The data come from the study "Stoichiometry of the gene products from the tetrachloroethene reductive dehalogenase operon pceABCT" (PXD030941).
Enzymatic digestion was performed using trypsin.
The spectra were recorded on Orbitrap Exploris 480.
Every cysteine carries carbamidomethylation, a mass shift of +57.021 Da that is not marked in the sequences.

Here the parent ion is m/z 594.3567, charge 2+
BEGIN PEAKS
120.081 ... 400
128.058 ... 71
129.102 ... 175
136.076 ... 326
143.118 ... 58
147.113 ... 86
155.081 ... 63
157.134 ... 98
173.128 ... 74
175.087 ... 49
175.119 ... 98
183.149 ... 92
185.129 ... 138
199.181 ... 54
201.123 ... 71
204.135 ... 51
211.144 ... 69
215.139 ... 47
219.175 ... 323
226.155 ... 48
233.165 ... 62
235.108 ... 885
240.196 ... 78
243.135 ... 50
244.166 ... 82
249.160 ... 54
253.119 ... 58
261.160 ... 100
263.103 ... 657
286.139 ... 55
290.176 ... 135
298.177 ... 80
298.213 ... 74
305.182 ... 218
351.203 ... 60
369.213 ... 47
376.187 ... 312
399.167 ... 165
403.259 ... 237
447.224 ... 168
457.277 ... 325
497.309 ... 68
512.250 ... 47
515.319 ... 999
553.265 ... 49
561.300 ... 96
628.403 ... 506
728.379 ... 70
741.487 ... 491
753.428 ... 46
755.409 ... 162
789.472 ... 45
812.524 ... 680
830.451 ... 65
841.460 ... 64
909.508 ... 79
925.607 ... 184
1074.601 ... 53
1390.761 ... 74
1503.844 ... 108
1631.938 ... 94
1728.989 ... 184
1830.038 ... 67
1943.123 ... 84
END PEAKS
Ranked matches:
#1 DFLAILPISAK 99%
Formula: C57H94N12O15; Calculated mass: 1186.6962 Da; Mass error: +2.3 ppm; Explained intensity: 63%; Bonds covered: 7 of 10
Fragment matches:
515.32  y5
235.11  a2
812.52  y8
263.10  b2
628.40  y6
741.49  y7
120.08  imm F
376.19  b3
305.18  y3
925.61  y9
129.10  y1-H2O
447.22  b4
185.13  LA internal
261.16  FL internal
157.13  LA-CO internal
183.15  LP-CO internal
147.11  y1
298.18  PIS internal
298.21  LAI internal
201.12  y2-NH3
211.14  LP internal
497.31  y5-H2O
233.17  FL-CO internal
249.16  y5-H2O 2+
369.21  PISA internal